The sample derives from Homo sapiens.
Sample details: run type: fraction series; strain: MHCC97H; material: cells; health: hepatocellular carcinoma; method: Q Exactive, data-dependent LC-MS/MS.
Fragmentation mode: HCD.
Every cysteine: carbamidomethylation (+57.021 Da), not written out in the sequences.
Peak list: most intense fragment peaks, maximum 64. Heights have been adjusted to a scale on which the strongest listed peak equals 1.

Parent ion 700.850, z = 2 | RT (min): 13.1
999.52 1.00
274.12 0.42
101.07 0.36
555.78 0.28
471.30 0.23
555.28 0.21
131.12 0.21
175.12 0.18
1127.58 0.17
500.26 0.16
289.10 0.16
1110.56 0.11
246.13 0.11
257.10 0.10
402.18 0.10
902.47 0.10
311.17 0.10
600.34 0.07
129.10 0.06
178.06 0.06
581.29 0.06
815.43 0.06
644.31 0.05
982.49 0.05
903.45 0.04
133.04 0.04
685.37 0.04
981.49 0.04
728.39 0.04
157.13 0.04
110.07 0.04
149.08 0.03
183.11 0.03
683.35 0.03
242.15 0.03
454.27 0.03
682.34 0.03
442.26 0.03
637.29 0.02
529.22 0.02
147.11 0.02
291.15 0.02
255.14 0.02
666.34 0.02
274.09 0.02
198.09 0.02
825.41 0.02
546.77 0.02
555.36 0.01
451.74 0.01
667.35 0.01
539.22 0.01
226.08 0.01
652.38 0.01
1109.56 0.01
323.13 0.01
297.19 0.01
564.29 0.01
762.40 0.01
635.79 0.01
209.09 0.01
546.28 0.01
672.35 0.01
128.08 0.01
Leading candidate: LCQPSSQEPAKR, confident
Modifications: only the fixed ones; Elemental formula: C57H97N19O20S; Calculated mass: 1399.6878 Da; Intensity explained: 75%; Cleavages seen: 8 of 11; Protein: Nucleolar pre-ribosomal-associated protein 1 (URB1, O60287); Neutral mass: 1399.685 Da
Matched peaks: 999.52 (y9+) | 274.12 (b2+) | 101.07 (Imm-Q) | 555.78 (y10-NH3++) | 471.30 (y4+) | 555.28 (y10-H2O++) | 175.12 (y1+) | 1127.58 (y10+) | 500.26 (y9++) | 289.10 (int(CQ)) | 1110.56 (y10-NH3+) | 246.13 (a2+) | 402.18 (b3+) | 902.47 (y8+) | 600.34 (y5+) | 815.43 (y7+) | 644.31 (y11++) | 982.49 (y9-NH3+) | 133.04 (Imm-C(cam)) | 454.27 (y4-NH3+) | 529.22 (int(PSSQE)) | 451.74 (y8++) | 1109.56 (y10-H2O+) | 297.19 (int(PAK)) | 564.29 (y10++) | 635.79 (y11-NH3++)